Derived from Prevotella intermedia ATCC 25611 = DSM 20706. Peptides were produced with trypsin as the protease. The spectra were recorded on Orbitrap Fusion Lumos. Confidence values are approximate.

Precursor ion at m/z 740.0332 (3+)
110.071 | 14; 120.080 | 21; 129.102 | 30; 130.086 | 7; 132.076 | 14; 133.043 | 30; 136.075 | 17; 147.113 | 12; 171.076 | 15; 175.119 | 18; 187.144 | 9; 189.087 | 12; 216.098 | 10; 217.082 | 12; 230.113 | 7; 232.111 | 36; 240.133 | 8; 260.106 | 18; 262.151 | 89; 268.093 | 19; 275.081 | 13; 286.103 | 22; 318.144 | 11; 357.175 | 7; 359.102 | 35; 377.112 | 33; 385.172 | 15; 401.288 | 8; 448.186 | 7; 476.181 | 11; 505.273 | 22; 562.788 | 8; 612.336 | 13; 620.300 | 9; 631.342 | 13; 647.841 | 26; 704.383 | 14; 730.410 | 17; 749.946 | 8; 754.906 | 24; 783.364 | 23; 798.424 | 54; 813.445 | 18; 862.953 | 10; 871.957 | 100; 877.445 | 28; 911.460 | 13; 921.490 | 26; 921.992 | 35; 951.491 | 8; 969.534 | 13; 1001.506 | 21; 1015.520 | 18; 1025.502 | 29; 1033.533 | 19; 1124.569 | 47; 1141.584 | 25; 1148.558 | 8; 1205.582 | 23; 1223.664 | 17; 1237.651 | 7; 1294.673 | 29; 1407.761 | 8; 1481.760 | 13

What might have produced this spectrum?
* N[+0.9840]TC[+57.0215]VFSTLGIVNKYDKDSR (95%)

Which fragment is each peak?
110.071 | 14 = unassigned; 120.080 | 21 = immonium F; 129.102 | 30 = unassigned; 130.086 | 7 = unassigned; 132.076 | 14 = unassigned; 133.043 | 30 = immonium C(cam); 136.075 | 17 = immonium Y; 147.113 | 12 = unassigned; 171.076 | 15 = unassigned; 175.119 | 18 = y1; 187.144 | 9 = unassigned; 189.087 | 12 = a2; 216.098 | 10 = unassigned; 217.082 | 12 = b2; 230.113 | 7 = unassigned; 232.111 | 36 = int(C[+57.0215]V-CO); 240.133 | 8 = unassigned; 260.106 | 18 = int(C[+57.0215]V); 262.151 | 89 = y2; 268.093 | 19 = unassigned; 275.081 | 13 = unassigned; 286.103 | 22 = unassigned; 318.144 | 11 = unassigned; 357.175 | 7 = unassigned; 359.102 | 35 = b3-H2O; 377.112 | 33 = b3; 385.172 | 15 = unassigned; 401.288 | 8 = unassigned; 448.186 | 7 = a4; 476.181 | 11 = b4; 505.273 | 22 = y4; 562.788 | 8 = y9++; 612.336 | 13 = unassigned; 620.300 | 9 = y5; 631.342 | 13 = unassigned; 647.841 | 26 = y11++; 704.383 | 14 = y12++; 730.410 | 17 = unassigned; 749.946 | 8 = unassigned; 754.906 | 24 = y13++; 783.364 | 23 = y6; 798.424 | 54 = y14++; 813.445 | 18 = unassigned; 862.953 | 10 = y15-H2O++; 871.957 | 100 = y15++; 877.445 | 28 = unassigned; 911.460 | 13 = y7; 921.490 | 26 = y16++; 921.992 | 35 = y16++ isotope; 951.491 | 8 = unassigned; 969.534 | 13 = unassigned; 1001.506 | 21 = y17++; 1015.520 | 18 = unassigned; 1025.502 | 29 = y8; 1033.533 | 19 = unassigned; 1124.569 | 47 = y9; 1141.584 | 25 = unassigned; 1148.558 | 8 = unassigned; 1205.582 | 23 = unassigned; 1223.664 | 17 = unassigned; 1237.651 | 7 = y10; 1294.673 | 29 = y11; 1407.761 | 8 = y12; 1481.760 | 13 = unassigned

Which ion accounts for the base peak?
The signal at m/z 871.957 is annotated y15++: the last 15 residues (FSTLGIVNKYDKDSR), charge 2+.